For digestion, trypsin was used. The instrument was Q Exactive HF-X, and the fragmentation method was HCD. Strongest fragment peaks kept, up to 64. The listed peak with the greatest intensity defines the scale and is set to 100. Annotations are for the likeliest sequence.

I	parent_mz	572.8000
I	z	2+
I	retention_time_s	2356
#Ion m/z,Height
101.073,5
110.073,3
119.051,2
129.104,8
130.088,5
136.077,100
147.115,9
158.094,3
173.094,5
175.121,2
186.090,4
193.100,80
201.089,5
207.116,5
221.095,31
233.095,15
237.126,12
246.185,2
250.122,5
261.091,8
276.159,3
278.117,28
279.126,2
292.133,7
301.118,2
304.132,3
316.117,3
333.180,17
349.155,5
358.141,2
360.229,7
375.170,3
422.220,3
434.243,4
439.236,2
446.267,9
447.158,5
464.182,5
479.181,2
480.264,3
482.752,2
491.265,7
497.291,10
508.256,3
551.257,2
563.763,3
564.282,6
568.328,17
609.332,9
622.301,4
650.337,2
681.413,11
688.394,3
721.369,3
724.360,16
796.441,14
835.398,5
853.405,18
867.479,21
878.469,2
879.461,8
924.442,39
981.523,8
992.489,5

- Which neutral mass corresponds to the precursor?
  It comes to 1143.585 Da, via (m/z − 1.00728) × 2.

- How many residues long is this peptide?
  Residue count: 10.

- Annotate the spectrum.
  110.073  immonium H
129.104  y1-H2O
130.088  y1-NH3
136.077  immonium Y
147.115  y1
158.094  internal NA-CO
186.090  internal NA
246.185  y2
250.122  a2
261.091  b2-NH3
278.117  b2
301.118  internal NAD
349.155  b3
360.229  y3
422.220  internal AHNV
434.243  y8++
447.158  b4-NH3
464.182  b4
480.264  y4-NH3
482.752  y9-NH3++
491.265  y9++
497.291  y4
564.282  precursor-NH3++
568.328  y5
681.413  y6
796.441  y7
867.479  y8
981.523  y9

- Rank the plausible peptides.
  1) YNADIAHNVK (confident, 99%)

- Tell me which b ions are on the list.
  b2, b3 and b4.